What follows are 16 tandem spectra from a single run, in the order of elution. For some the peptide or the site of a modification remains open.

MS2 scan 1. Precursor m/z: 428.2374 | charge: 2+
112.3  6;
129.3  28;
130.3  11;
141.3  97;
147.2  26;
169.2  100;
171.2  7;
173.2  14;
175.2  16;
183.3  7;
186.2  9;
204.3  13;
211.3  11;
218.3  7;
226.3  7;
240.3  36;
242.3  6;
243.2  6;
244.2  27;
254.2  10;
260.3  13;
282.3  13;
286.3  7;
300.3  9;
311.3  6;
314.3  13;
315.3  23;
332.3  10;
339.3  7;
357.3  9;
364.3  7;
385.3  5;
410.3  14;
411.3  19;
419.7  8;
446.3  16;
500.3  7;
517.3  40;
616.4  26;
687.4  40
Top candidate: (+26)-AAAVANQGK 90%
Calculated monoisotopic mass: 854.4610 Da
Share of listed intensity explained: 70%
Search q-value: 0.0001
Labelled peaks:
mz,ion
147.2,y1 +K
204.3,y2 +G
332.3,y3 +Q
446.3,y4 +N
517.3,y5 +A
616.4,y6 +V
687.4,y7 +A
169.2,b2 +(+26)-AA
240.3,b3 +A
339.3,b4 +V
410.3,b5 +A
129.3,y1-H2O
186.2,y2-H2O
314.3,y3-H2O
315.3,y3-NH3
500.3,y5-NH3
141.3,a2
311.3,a4

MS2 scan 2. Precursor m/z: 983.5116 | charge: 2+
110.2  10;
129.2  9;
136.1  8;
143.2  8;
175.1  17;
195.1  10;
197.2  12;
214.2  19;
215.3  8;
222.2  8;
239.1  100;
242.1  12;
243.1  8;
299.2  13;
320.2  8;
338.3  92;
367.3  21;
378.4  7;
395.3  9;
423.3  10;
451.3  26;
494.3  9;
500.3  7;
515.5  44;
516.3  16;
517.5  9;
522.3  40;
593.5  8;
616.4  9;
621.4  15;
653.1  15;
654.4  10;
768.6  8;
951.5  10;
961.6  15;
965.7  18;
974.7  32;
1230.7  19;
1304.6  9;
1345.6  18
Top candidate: THVLAVN(deam)GEIYNHQTLR 95%
Molecular formula: C86H136N26O27
Calculated monoisotopic mass: 1965.0068 Da
Share of listed intensity explained: 61%
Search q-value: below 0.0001
Labelled peaks:
mz,ion
175.1,y1 +R
654.4,y5
768.6,y6 +N
1230.7,y10
1345.6,y11 +N(deam)
239.1,b2 +TH
338.3,b3 +V
451.3,b4 +L
522.3,b5 +A
621.4,b6 +V
500.3,y4-NH3
222.2,b2-NH3
320.2,b3-H2O
423.3,a4
494.3,a5
593.5,a6
974.7,prec-H2O++
110.2,imm H
136.1,imm Y

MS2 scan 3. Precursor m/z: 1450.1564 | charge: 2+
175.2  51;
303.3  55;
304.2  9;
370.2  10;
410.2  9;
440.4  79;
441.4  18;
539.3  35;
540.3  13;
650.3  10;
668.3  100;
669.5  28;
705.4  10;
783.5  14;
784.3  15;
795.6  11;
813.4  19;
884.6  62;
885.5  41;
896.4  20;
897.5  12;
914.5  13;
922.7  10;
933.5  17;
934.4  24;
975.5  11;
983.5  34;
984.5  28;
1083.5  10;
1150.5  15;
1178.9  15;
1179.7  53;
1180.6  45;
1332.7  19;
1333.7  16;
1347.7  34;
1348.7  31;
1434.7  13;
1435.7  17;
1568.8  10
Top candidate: VGNGDTGPNTGGM(ox)GAYSPAPVVTDEVHQR 90%
Molecular formula: C120H187N37O45S
Calculated monoisotopic mass: 2898.3202 Da
Share of listed intensity explained: 75%
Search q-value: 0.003
Labelled peaks:
mz,ion
175.2,y1 +R
303.3,y2 +Q
440.4,y3 +H
539.3,y4 +V
668.3,y5 +E
783.5,y6 +D
884.6,y7 +T
983.5,y8 +V
1179.7,y10 +PV
1347.7,y12 +PA
1434.7,y13 +S
1150.5,y22++
1178.9,y23++ +G
896.4,b10-NH3
784.3,a9
441.4,y3 iso1
540.3,y4 iso1
669.5,y5 iso1
885.5,y7 iso1
897.5,b10-NH3 iso1
1180.6,y10 iso1
1348.7,y12 iso1

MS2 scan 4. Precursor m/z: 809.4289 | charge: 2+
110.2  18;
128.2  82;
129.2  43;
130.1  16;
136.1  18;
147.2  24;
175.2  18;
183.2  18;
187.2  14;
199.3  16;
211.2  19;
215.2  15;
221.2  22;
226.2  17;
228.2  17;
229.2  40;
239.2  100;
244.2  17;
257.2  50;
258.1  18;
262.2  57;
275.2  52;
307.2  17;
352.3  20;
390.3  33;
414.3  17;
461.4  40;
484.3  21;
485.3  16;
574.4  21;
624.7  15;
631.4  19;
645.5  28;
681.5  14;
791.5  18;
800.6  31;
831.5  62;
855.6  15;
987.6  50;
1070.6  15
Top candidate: (ac)-ITLNM(ox)GVGEAIADKK 85% / anything else 15%
Molecular formula: C69H120N18O24S
Calculated monoisotopic mass: 1616.8444 Da
Share of listed intensity explained: 60%
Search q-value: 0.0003
Labelled peaks:
mz,ion
147.2,y1 +K
275.2,y2 +K
390.3,y3 +D
461.4,y4 +A
574.4,y5 +I
645.5,y6 +A
831.5,y8 +GE
987.6,y10 +GV
681.5,y13++ +LNM(ox)
257.2,b2 +(ac)-IT
484.3,b4 +LN
631.4,b5 +M(ox)
239.2,b2-H2O
352.3,b3-H2O
128.2,a1
229.2,a2
800.6,prec-H2O++

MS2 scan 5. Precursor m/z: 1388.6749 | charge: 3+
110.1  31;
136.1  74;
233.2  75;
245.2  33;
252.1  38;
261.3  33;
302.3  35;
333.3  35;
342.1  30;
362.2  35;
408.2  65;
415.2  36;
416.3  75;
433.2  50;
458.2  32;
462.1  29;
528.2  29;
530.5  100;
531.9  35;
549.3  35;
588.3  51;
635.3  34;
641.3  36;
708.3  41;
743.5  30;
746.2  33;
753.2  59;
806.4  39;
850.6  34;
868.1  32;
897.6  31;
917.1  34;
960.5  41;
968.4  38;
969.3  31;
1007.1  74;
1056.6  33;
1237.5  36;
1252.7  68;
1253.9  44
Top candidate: YPTAGSSSASEAQPFYVNSPYGITLAHN(deam)GNLTNAHELRK 45% / anything else 55%
Labelled peaks:
mz,ion
416.3,y3 +LRK
968.4,y8
1252.7,y11 +GNL
261.3,b2 +YP
362.2,b3 +T
433.2,b4 +A
1237.5,b13
528.2,y4-NH3
462.1,a5
110.1,imm H
136.1,imm Y
1253.9,y11 iso1

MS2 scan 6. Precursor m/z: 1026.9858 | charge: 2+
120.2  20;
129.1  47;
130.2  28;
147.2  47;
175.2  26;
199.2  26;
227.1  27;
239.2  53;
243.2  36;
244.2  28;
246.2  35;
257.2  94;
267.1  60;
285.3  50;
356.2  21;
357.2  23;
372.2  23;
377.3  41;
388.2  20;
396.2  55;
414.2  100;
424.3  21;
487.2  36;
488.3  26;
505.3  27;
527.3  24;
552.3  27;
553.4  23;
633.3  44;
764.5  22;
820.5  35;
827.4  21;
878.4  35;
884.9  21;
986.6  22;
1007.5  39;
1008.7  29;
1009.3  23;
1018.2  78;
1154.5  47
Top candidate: (ac)-EIELEDKFENMGAQMVK 70% / anything else 30%
Labelled peaks:
mz,ion
147.2,y1 +K
246.2,y2 +V
377.3,y3 +M
505.3,y4 +Q
633.3,y6 +GA
764.5,y7 +M
878.4,y8 +N
1007.5,y9 +E
1154.5,y10 +F
820.5,y14++
884.9,y15++ +E
285.3,b2 +(ac)-EI
414.2,b3 +E
527.3,b4 +L
129.1,y1-H2O
487.2,y4-H2O
267.1,b2-H2O
396.2,b3-H2O
257.2,a2
1018.2,prec-H2O++
120.2,imm F
1008.7,y9 iso1

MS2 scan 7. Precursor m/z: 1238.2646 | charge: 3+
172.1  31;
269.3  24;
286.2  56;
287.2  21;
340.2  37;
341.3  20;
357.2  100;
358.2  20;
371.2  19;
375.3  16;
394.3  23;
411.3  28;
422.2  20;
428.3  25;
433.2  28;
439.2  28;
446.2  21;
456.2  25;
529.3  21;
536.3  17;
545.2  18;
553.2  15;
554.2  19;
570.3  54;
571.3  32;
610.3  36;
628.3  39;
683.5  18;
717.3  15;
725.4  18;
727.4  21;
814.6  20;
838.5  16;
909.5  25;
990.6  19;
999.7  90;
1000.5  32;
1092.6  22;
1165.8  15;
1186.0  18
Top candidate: NGNAVDYQTGPIIWGEPGTN(deam)GQHAFYQLIHQGTK 80% / NGNAVDYQTGPIIWGEPGTNGQ(deam)HAFYQLIHQGTK 5% / anything else 15%
Labelled peaks (top candidate):
mz,ion
433.2,y4
570.3,y5 +H
683.5,y6 +I
814.6,y14++
999.7,y18++
1092.6,y20++ +GE
1186.0,y21++ +W
172.1,b2 +NG
286.2,b3 +N
357.2,b4 +A
456.2,b5 +V
990.6,y18-H2O++
340.2,b4-NH3
439.2,b5-NH3
554.2,b6-NH3
717.3,b7-NH3
553.2,b6-H2O or y5-NH3
358.2,b4 iso1

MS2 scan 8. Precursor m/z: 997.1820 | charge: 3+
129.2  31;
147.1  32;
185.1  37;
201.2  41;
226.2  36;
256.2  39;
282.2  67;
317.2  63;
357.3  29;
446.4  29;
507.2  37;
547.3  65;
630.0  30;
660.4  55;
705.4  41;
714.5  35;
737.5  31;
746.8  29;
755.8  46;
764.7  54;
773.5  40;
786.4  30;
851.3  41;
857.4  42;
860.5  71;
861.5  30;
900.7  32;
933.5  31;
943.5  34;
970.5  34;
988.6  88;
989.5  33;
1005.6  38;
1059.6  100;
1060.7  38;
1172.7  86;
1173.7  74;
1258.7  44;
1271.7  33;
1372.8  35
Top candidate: EVASK(cam)ANDAAGDGTTTATVLAQSIITEGLK 65% / anything else 35%
Labelled peaks:
mz,ion
147.1,y1 +K
317.2,y3 +GL
446.4,y4 +E
547.3,y5 +T
660.4,y6 +I
773.5,y7 +I
860.5,y8 +S
988.6,y9 +Q
1059.6,y10 +A
1172.7,y11 +L
1271.7,y12 +V
1372.8,y13 +T
943.5,b9
129.2,y1-H2O
201.2,a2
861.5,y8 iso1
989.5,y9 iso1
1060.7,y10 iso1
1173.7,y11 iso1

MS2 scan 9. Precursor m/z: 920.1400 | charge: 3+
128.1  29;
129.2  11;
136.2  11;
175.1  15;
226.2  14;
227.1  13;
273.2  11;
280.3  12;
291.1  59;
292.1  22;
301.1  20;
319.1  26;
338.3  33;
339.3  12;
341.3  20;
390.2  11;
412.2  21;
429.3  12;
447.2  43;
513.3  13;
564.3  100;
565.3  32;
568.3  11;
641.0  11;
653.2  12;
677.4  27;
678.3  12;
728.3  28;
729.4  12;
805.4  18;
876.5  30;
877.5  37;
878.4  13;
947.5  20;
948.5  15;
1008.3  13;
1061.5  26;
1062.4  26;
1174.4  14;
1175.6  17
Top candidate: (ac)-LYQPQDATTNPSLILNAAQIPEYR 40% / anything else 60%
Labelled peaks:
mz,ion
175.1,y1 +R
338.3,y2 +Y
564.3,y4 +PE
677.4,y5 +I
805.4,y6 +Q
876.5,y7 +A
947.5,y8 +A
1061.5,y9 +N
319.1,b2 +(ac)-LY
447.2,b3 +Q
1174.4,b10
301.1,b2-H2O
128.1,a1
291.1,a2
136.2,imm Y
565.3,y4 iso1
678.3,y5 iso1
948.5,y8 iso1

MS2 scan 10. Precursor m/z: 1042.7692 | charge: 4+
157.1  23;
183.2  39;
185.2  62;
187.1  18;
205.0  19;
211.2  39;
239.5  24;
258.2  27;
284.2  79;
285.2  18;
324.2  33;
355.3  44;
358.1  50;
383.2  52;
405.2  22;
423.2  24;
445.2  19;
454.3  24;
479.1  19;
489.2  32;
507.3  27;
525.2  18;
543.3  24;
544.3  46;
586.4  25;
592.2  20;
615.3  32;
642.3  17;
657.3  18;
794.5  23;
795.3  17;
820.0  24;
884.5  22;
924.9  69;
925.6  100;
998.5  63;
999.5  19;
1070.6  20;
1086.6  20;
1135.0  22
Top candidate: LAVVSTANQDSPLM(ox)GEAISGASGFPILGLDVW(diox)EHAYYLK 35% / anything else 65%
Labelled peaks:
mz,ion
423.2,y3 +YLK
586.4,y4 +Y
657.3,y5 +A
794.5,y6 +H
820.0,y13++
998.5,y16++ +FPI
1070.6,y18++ +SG
1135.0,y20++ +GA
185.2,b2 +LA
284.2,b3 +V
383.2,b4 +V
642.3,b7 +STA
884.5,b9 +NQ
1086.6,b11 +DS
157.1,a2
355.3,a4

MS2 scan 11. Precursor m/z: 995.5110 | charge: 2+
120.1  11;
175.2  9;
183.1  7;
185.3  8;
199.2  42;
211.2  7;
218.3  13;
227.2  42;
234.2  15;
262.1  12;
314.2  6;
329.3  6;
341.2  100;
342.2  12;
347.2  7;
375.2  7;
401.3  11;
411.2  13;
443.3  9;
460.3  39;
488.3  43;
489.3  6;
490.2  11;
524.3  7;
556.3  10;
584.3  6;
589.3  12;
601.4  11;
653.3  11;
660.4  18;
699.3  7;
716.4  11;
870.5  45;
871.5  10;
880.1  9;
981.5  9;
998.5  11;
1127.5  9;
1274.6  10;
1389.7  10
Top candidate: (+26)-SLNFLDFEQPIAELEAK 90%
Calculated monoisotopic mass: 1989.0095 Da
Share of listed intensity explained: 76%
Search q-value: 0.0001
Labelled peaks:
mz,ion
218.3,y2 +AK
347.2,y3 +E
460.3,y4 +L
589.3,y5 +E
660.4,y6 +A
870.5,y8 +PI
998.5,y9 +Q
1127.5,y10 +E
1274.6,y11 +F
1389.7,y12 +D
227.2,b2 +(+26)-SL
341.2,b3 +N
488.3,b4 +F
601.4,b5 +L
716.4,b6 +D
329.3,y3-H2O
443.3,y4-NH3
981.5,y9-NH3
584.3,b5-NH3
699.3,b6-NH3
199.2,a2
120.1,imm F
489.3,b4 iso1
871.5,y8 iso1

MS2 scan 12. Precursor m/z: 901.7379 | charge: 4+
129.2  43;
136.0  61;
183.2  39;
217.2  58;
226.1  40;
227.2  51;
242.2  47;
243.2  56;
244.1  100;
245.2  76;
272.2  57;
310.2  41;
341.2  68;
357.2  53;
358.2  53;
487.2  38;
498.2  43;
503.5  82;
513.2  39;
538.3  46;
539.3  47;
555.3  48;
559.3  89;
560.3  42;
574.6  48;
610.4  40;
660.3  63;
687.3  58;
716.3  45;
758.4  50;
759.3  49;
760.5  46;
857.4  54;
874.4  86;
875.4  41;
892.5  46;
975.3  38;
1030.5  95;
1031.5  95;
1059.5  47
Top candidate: ITLQN(deam)GKLNVPENPIIPFIEGDGIGVDVTPAMLK 35% / ITLQNGKLNVPEN(deam)PIIPFIEGDGIGVDVTPAMLK 10% / ITLQNGKLN(deam)VPENPIIPFIEGDGIGVDVTPAMLK 5% / anything else 50%
Labelled peaks (top candidate):
mz,ion
559.3,y5
660.3,y6 +T
874.4,y8 +DV
1030.5,y10 +GV
310.2,b3-H2O
560.3,y5 iso1
875.4,y8 iso1

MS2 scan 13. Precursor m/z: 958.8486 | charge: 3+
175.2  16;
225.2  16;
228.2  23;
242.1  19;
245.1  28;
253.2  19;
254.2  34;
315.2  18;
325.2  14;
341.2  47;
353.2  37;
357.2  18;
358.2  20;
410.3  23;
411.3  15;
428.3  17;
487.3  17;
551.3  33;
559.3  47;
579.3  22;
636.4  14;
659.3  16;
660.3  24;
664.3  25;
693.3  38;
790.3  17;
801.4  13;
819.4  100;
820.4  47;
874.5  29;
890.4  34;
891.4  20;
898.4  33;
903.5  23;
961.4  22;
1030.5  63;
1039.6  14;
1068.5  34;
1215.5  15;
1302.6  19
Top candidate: (+26)-LNVPENPIIPFIEGDGIGVDVTPAMLK 40% / anything else 60%
Labelled peaks:
mz,ion
559.3,y5
660.3,y6 +T
874.5,y8 +DV
487.3,y9++ +V
1030.5,y10 +G
254.2,b2 +(+26)-LN
353.2,b3 +V
579.3,b5 +PE
693.3,b6 +N
790.3,b7 +P
903.5,b8 +I
242.1,y2-H2O
325.2,a3
551.3,a5

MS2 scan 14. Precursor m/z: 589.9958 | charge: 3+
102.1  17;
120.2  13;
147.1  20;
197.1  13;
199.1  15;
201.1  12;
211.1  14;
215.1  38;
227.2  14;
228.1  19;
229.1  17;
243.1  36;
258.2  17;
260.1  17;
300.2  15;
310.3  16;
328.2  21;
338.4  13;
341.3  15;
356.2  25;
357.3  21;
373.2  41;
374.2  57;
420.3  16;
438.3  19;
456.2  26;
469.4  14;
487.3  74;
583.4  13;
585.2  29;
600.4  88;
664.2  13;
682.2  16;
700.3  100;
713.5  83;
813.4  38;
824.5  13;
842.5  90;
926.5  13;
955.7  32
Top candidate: (ac)-EGVQEDILEILLNLK 85% / anything else 15%
Molecular formula: C79H134N18O27
Calculated monoisotopic mass: 1766.9666 Da
Share of listed intensity explained: 73%
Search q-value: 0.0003
Labelled peaks:
mz,ion
147.1,y1 +K
260.1,y2 +L
374.2,y3 +N
487.3,y4 +L
600.4,y5 +L
713.5,y6 +I
842.5,y7 +E
955.7,y8 +L
328.2,b3 +(ac)-EGV
456.2,b4 +Q
585.2,b5 +E
700.3,b6 +D
813.4,b7 +I
926.5,b8 +L
243.1,y2-NH3
356.2,y3-H2O
824.5,y7-H2O
211.1,b2-H2O
682.2,b6-H2O
201.1,a2
300.2,a3
469.4,y8-H2O++ or y4-H2O
583.4,y5-NH3 or y10-H2O++

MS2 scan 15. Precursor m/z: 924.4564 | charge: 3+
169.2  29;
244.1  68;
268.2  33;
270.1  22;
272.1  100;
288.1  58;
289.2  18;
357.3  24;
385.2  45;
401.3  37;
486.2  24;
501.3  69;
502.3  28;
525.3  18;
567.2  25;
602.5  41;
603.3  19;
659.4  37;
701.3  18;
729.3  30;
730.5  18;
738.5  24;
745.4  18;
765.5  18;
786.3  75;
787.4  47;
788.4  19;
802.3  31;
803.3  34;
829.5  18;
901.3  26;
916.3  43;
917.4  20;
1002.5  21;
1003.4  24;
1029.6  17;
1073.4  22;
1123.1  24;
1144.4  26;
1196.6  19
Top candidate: (+26)-NM(ox)ITGAAQMDGAILVVAATDGPMPQTR 35% / (+26)-NMITGAAQM(ox)DGAILVVAATDGPMPQTR 5% / anything else 60%
Labelled peaks (top candidate):
mz,ion
501.3,y4
729.3,y6 +PM
786.3,y7 +G
901.3,y8 +D
1002.5,y9 +T
1073.4,y10 +A
1144.4,y11 +A
288.1,b2 +(+26)-NM(ox)
401.3,b3 +I
701.3,b7
829.5,b8 +Q
270.1,b2-H2O
730.5,y6 iso1
787.4,y7 iso1

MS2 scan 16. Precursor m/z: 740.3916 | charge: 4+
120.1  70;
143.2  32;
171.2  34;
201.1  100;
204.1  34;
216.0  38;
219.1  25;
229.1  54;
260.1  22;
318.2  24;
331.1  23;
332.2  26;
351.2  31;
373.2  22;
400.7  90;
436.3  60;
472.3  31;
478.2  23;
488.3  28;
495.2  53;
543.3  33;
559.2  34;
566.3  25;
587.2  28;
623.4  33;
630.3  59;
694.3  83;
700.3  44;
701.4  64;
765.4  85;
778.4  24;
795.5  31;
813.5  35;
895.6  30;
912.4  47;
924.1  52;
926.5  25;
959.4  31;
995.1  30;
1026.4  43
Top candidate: (+26)-FGVSAAAAVAVAAGPAEAAEEKTEFDVILK 30% / anything else 70%
Labelled peaks:
mz,ion
260.1,y2 +LK
373.2,y3 +I
472.3,y4 +V
587.2,y5 +D
895.6,y16++
924.1,y17++ +G
959.4,y18++ +A
995.1,y19++ +A
488.3,b5
559.2,b6 +A
630.3,b7 +A
701.4,b8 +A
120.1,imm F

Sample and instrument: The biological source of the sample is Salmonella phage SPN3US. The sample: material: cells; medium: M9CA medium with glucose. enzyme=trypsin. Data acquired on Orbitrap Fusion Lumos. Low-resolution MS/MS; allow 0.5 m/z on fragment masses.